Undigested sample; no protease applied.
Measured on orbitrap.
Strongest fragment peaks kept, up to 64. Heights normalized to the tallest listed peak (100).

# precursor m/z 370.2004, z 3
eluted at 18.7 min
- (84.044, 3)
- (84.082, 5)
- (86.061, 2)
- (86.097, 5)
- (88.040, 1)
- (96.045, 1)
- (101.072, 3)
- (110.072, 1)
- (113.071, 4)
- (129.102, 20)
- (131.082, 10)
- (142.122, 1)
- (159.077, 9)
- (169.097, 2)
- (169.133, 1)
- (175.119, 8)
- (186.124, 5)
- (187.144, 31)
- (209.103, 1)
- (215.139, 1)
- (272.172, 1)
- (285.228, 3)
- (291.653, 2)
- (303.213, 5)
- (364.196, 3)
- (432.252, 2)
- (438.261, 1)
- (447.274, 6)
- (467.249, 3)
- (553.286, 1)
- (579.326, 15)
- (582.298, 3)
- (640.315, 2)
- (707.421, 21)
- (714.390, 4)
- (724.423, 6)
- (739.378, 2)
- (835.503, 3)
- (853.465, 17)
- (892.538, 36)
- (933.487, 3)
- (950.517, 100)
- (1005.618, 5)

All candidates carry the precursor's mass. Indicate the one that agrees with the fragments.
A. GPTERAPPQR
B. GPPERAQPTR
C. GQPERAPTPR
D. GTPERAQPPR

Answer: D
Matching b and y ions: 3 for A, 1 for B, 2 for C and 6 for D.

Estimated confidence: highly likely
Assignments:
E-H2O immonium	84.044
Q immonium	101.072
a(2)	131.082
b(2)	159.077
y(1)	175.119
y(2)	272.172
p-H2O+++	364.196
y(8)-NH3++	467.249
internal-PERAQ	582.298
y(6)	724.423
y(7)	853.465
y(8)-NH3	933.487
y(8)	950.517